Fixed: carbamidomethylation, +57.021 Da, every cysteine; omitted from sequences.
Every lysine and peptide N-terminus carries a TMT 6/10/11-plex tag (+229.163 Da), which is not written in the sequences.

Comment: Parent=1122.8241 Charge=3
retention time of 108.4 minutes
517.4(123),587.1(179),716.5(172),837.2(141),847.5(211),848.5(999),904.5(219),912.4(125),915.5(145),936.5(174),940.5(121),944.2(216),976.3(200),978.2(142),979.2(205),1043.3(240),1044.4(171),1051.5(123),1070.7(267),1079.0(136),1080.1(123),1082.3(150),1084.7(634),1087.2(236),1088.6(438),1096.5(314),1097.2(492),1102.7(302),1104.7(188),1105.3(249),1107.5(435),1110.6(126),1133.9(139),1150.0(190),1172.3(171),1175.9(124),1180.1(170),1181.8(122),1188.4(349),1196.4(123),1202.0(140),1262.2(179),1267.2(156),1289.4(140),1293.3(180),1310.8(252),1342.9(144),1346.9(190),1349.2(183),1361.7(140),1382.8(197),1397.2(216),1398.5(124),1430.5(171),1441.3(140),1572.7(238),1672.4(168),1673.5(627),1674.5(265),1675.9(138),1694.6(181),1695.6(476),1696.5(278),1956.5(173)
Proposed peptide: AEMEGPQAEEEELPWCCICNEDATLR
Assignment confidence: fairly confident
Close rivals: nothing close
PTMs: only the fixed ones; Molecular formula: C136[13C]4H217N36[15N]O51S4; Monoisotopic mass: 3365.4512 Da; Explained intensity: 12%; Cleavages seen: 6 of 25; From protein: Abscission/NoCut checkpoint regulator (Zfyve19, Q9DAZ9); Organism: Mus musculus; Order not shown by the fragments: A1-G5, Q7-A8, P14-R26
Matched peaks: b13 2+ (837.2) | y14 2+ (904.5) | y8 or b15 2+ (978.2) | b8 (1043.3) | b8 M+1 (1044.4) | y20 2+ (1262.2) | y21 2+ (1310.8) | b11 (1430.5) | y13 (1694.6)

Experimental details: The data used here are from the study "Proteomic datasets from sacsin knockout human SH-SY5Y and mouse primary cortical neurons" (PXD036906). Species: Mus musculus. The peptides result from digestion with trypsin. MS2 fragmentation method: CID. Fragment m/z values are accurate only to about 0.5.